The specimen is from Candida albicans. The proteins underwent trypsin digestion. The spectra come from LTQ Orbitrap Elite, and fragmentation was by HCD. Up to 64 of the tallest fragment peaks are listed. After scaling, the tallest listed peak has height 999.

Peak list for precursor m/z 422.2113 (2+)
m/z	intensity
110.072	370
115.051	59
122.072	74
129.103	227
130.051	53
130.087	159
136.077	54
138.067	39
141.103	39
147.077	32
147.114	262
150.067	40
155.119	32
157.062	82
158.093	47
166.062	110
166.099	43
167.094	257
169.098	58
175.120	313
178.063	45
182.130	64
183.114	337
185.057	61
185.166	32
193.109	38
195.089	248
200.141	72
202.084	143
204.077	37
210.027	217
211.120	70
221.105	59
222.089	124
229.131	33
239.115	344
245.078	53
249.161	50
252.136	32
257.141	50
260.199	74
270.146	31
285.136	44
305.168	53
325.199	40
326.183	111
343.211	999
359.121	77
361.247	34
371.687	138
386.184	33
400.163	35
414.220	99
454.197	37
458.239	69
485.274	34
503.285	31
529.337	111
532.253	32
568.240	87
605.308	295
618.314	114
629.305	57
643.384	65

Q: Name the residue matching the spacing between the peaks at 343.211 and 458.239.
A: It works out to 115.028, which fits aspartate (D) (residue mass 115.027).

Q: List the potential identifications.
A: {"THFDPAR": "confident, 99%"}

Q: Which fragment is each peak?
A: 175.120 is y(1) | 343.211 is y(3) | 458.239 is y(4) | 605.308 is y(5) | 371.687 is y(6)++ | 239.115 is b(2) | 386.184 is b(3) | 158.093 is y(1)-NH3 | 229.131 is y(2)-NH3 | 325.199 is y(3)-H2O | 326.183 is y(3)-NH3 | 221.105 is b(2)-H2O | 211.120 is a(2) | 141.103 is internal PA-CO | 169.098 is internal PA | 257.141 is internal HF-CO | 285.136 is internal HF | 400.163 is internal HFD | 110.072 is imm(H)

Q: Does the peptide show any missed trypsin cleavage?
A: Missed cleavages: none.

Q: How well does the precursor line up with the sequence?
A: Calculation gives m/z 422.2090, hence an error of +5.4 ppm.

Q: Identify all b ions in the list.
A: b2 and b3.